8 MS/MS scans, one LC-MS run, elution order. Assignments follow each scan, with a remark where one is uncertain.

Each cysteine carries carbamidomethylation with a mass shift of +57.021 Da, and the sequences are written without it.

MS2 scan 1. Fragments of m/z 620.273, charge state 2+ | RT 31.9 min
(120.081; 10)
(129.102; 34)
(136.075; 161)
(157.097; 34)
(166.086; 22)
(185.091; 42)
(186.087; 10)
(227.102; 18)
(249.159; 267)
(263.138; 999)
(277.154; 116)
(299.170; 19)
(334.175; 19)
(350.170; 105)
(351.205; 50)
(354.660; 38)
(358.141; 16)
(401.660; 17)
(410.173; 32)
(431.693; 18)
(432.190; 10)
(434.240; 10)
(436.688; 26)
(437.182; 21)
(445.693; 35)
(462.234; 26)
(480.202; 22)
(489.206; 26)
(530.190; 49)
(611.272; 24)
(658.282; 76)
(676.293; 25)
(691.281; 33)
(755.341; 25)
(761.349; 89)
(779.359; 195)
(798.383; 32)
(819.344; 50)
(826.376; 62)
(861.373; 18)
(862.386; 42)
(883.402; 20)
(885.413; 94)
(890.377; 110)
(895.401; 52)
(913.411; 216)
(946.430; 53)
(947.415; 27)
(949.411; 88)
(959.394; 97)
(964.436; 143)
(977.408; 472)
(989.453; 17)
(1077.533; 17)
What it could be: {"DFSAQEMFHK": "60%"}
Precursor neutral mass: 1238.531 Da
Peak assignments:
129.102  y1-H2O
611.272  prec-H2O 2+
120.081  imm(F)

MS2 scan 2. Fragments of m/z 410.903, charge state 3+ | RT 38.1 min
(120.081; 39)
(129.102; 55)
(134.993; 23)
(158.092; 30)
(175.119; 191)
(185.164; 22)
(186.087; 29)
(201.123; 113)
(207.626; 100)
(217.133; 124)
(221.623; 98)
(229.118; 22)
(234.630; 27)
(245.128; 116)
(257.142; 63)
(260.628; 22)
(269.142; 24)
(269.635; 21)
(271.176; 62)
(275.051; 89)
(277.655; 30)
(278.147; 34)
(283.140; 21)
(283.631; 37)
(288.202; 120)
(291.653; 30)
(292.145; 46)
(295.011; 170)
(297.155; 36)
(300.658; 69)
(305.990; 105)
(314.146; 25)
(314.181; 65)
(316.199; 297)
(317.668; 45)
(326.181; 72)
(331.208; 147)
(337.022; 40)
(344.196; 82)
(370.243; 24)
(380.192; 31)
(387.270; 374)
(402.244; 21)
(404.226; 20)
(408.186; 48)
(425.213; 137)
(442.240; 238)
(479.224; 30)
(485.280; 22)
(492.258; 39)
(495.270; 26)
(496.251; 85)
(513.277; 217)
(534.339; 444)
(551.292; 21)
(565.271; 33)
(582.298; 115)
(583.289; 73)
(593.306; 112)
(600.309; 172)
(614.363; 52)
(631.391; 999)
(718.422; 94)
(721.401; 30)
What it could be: {"KGQQASPFVLR": "99%"}
Modified residues: none | Share of listed intensity explained: 73% | Bond coverage: 8 of 10 | Precursor neutral mass: 1229.687 Da
Peak assignments:
175.119  y1
288.202  y2
387.270  y3
534.339  y4
631.391  y5
316.199  y5 2+
718.422  y6
314.181  b3
442.240  b4
221.623  b4 2+
513.277  b5
257.142  b5 2+
600.309  b6
300.658  b6 2+
158.092  y1-NH3
271.176  y2-NH3
370.243  y3-NH3
614.363  y5-NH3
297.155  b3-NH3
425.213  b4-NH3
495.270  b5-H2O
496.251  b5-NH3
582.298  b6-H2O
291.653  b6-H2O 2+
292.145  b6-NH3 2+
485.280  a5
186.087  int GQ
217.133  int PF-CO
245.128  int PF
314.146  int GQQ
344.196  int PFV
120.081  imm(F)

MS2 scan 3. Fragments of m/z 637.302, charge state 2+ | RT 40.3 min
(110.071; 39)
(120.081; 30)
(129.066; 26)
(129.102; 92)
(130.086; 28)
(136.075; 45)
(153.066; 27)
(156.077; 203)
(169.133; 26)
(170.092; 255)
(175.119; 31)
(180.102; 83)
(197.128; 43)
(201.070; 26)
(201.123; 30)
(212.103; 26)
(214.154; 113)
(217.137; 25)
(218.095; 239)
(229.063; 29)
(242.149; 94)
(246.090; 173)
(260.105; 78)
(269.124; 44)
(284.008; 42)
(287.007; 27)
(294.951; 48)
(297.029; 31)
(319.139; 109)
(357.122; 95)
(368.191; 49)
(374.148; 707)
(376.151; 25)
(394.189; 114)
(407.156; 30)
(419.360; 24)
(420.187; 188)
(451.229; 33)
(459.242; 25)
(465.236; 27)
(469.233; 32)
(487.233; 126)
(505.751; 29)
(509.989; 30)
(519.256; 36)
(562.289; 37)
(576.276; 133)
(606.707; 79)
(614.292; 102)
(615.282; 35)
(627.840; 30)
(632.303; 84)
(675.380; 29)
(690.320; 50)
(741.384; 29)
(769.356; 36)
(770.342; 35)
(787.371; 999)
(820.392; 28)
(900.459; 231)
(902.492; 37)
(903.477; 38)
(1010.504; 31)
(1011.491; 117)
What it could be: {"NMQLPNGVTYH": "99%"}
Modified residues: none | Share of listed intensity explained: 74% | Bond coverage: 9 of 10 | Precursor neutral mass: 1272.589 Da
Peak assignments:
156.077  y1
319.139  y2
420.187  y3
519.256  y4
576.276  y5
690.320  y6
787.371  y7
394.189  y7 2+
900.459  y8
246.090  b2
374.148  b3
487.233  b4
769.356  y7-H2O
770.342  y7-NH3
1010.504  y9-H2O
1011.491  y9-NH3
505.751  y9-H2O 2+
229.063  b2-NH3
357.122  b3-NH3
218.095  a2
201.123  int VT
212.103  int PN
214.154  int QL-CO
242.149  int QL
260.105  int MQ
269.124  int PNG
368.191  int PNGV
632.303  int PNGVTY
110.071  imm(H)
136.075  imm(Y)

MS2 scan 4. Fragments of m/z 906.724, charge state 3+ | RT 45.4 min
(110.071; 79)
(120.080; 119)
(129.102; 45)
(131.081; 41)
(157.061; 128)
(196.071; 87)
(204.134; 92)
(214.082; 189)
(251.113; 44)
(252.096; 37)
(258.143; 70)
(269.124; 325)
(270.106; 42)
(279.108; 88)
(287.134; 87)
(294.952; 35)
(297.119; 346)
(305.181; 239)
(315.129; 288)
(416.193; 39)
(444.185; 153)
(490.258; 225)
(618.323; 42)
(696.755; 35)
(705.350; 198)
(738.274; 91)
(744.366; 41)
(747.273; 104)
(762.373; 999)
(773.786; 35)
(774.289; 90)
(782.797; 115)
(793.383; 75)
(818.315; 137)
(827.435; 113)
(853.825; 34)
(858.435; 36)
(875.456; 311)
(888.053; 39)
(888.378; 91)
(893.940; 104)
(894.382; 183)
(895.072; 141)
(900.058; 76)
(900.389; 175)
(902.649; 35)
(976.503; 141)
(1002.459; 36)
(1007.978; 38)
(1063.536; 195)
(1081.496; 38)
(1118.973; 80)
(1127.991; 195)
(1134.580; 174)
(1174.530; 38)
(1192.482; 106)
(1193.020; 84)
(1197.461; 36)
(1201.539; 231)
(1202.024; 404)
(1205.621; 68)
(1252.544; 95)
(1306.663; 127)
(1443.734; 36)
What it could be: {"(+42.01)-GTFCVDCETYHTAASTLGSQGQTGK": "99%"}
Modified residues: acetylation on the N-terminus | Share of listed intensity explained: 44% | Bond coverage: 13 of 24 | Precursor neutral mass: 2717.150 Da
Peak assignments:
204.134  y2
305.181  y3
490.258  y5
618.323  y6
705.350  y7
762.373  y8
875.456  y9
976.503  y10
1063.536  y11
1134.580  y12
1205.621  y13
1306.663  y14
1443.734  y15
129.102  y1-H2O
744.366  y8-H2O
858.435  y9-NH3
258.143  int LGS
269.124  int GQT-H2O
287.134  int GQT
110.071  imm(H)
120.080  imm(F)

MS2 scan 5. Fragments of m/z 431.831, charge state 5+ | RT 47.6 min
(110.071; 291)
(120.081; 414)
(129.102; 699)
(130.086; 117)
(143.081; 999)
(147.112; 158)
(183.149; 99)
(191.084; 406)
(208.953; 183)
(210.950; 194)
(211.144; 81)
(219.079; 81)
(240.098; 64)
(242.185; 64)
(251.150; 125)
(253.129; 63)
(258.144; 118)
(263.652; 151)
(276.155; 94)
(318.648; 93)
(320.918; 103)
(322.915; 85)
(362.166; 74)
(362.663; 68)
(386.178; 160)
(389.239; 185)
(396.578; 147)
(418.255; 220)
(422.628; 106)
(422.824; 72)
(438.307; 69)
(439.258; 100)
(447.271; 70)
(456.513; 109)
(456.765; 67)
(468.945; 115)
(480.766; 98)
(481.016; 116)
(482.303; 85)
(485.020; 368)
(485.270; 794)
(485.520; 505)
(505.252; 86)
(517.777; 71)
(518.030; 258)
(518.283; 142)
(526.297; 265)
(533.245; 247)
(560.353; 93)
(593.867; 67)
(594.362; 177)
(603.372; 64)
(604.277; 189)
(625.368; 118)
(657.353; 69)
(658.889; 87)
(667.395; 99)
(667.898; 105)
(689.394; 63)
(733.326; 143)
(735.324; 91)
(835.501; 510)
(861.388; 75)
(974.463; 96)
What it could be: {"DDMKNFAEQLKPLVHLEK": "90%"}
Modified residues: none | Share of listed intensity explained: 38% | Bond coverage: 9 of 17 | Precursor neutral mass: 2154.119 Da
Peak assignments:
147.112  y1
276.155  y2
389.239  y3
526.297  y4
263.652  y4 2+
625.368  y5
835.501  y7
418.255  y7 2+
482.303  y8 2+
667.395  y11 2+
468.945  y12 3+
129.102  y1-H2O
130.086  y1-NH3
258.144  y2-H2O
593.867  y10-H2O 2+
594.362  y10-NH3 2+
438.307  int KPLV
447.271  int PLVH
560.353  int PLVHL
689.394  int PLVHLE
110.071  imm(H)
120.081  imm(F)
667.898  y11 2+ 13C

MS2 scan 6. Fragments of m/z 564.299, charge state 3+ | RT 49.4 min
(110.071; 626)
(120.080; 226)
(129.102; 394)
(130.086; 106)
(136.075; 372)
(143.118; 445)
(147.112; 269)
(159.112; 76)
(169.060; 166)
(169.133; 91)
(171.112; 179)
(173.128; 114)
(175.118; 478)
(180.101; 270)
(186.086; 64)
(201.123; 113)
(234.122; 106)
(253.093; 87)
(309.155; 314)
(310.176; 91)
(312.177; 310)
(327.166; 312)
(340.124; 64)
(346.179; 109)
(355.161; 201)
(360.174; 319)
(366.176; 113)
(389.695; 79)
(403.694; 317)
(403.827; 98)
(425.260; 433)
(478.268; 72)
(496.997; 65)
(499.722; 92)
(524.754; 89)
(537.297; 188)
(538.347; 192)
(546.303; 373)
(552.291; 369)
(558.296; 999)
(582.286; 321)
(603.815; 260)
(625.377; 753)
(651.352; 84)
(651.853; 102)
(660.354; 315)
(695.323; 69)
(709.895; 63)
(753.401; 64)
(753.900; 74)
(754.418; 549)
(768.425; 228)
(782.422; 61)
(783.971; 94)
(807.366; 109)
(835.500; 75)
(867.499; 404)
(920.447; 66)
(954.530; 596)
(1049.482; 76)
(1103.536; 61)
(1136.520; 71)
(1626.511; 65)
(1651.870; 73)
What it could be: {"QGSVLDHSLESLIHR": "99%"}
Modified residues: none | Share of listed intensity explained: 65% | Bond coverage: 13 of 14 | Precursor neutral mass: 1689.875 Da
Peak assignments:
175.118  y1
312.177  y2
425.260  y3
538.347  y4
625.377  y5
754.418  y6
867.499  y7
954.530  y8
546.303  y9 2+
603.815  y10 2+
660.354  y11 2+
709.895  y12 2+
753.401  y13 2+
186.086  b2
537.297  y9-H2O 2+
651.352  y11-H2O 2+
651.853  y11-NH3 2+
169.060  b2-NH3
355.161  b4-NH3
582.286  b6-H2O
360.174  b7-H2O 2+
807.366  b8-NH3
403.694  b8-H2O 2+
920.447  b9-NH3
1049.482  b10-NH3
524.754  b10-H2O 2+
1136.520  b11-NH3
558.296  prec-H2O 3+
173.128  int SL-CO
201.123  int SL
253.093  int DH
340.124  int DHS
366.176  int LDH
110.071  imm(H)
753.900  y13 2+ 13C

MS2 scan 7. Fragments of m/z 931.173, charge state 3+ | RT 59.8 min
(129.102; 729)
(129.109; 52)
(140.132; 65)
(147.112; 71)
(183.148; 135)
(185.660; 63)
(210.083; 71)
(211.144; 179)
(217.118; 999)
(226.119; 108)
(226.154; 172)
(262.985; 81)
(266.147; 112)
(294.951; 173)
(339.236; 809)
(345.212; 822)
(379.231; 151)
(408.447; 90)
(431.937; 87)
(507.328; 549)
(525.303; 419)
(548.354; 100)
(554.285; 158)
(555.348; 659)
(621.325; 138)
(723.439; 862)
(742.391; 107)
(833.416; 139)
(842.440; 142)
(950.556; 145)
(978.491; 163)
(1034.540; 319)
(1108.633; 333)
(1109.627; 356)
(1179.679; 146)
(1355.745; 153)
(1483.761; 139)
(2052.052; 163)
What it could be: {"KPADIPQGSLAYLEQASANIPAPLKPT as its M+1 isotope": "90%"}
Modified residues: none | Share of listed intensity explained: 75% | Bond coverage: 11 of 26 | Precursor neutral mass: 2790.497 Da (M+1 peak)
Peak assignments:
217.118  y2
345.212  y3
555.348  y5
723.439  y7
950.556  y9
1108.633  y11
1179.679  y12
226.154  b2
525.303  b5
621.325  b12 2+
1483.761  b14
742.391  b14 2+
1034.540  b20 2+
183.148  int IP-CO
211.144  int IP
226.119  int PQ
266.147  int PAP
339.236  int PLK
379.231  int IPAP
507.328  int PAPLK
1109.627  y11 13C

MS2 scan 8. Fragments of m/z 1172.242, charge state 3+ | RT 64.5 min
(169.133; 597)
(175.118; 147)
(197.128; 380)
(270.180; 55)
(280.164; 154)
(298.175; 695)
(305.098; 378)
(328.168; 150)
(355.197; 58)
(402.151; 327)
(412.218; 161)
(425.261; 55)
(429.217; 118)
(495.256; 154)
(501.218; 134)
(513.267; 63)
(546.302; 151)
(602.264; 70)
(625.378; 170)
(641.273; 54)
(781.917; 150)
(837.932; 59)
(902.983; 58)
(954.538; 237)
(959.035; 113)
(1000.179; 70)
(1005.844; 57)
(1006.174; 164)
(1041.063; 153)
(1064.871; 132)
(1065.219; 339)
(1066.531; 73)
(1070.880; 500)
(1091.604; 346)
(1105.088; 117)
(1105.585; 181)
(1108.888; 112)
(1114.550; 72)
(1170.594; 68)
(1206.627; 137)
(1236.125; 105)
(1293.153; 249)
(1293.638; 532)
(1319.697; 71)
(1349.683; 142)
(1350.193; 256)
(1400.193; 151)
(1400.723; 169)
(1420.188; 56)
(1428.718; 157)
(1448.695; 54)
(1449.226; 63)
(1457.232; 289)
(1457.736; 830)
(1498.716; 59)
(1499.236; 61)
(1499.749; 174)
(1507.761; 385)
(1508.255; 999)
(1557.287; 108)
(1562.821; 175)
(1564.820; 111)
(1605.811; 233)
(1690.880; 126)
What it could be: {"(+42.01)-MMPVTGGTINMMEYLLQGSVLDHSLESLIHR": "99%"}
Modified residues: acetylation on the N-terminus | Share of listed intensity explained: 73% | Bond coverage: 21 of 30 | Precursor neutral mass: 3513.704 Da
Peak assignments:
175.118  y1
425.261  y3
625.378  y5
954.538  y8
1091.604  y9
546.302  y9 2+
1206.627  y10
1319.697  y11
1562.821  y14
781.917  y14 2+
1690.880  y15
959.035  y17 2+
1105.088  y19 2+
1170.594  y20 2+
1236.125  y21 2+
1293.153  y22 2+
1349.683  y23 2+
1400.193  y24 2+
1428.718  y25 2+
1457.232  y26 2+
1507.761  y27 2+
1557.287  y28 2+
1605.811  y29 2+
1070.880  y29 3+
305.098  b2
402.151  b3
501.218  b4
602.264  b5
1420.188  y25-NH3 2+
1448.695  y26-NH3 2+
1499.236  y27-NH3 2+
641.273  b6-H2O
280.164  int PVT-H2O
298.175  int PVT
328.168  int MPV
355.197  int PVTG
412.218  int PVTGG
429.217  int MPVT
513.267  int PVTGGT
1105.585  y19 2+ 13C
1350.193  y23 2+ 13C
1457.736  y26 2+ 13C
1499.749  y27-NH3 2+ 13C
1508.255  y27 2+ 13C

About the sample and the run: The biological material was derived from Homo sapiens. Fragmentation = HCD.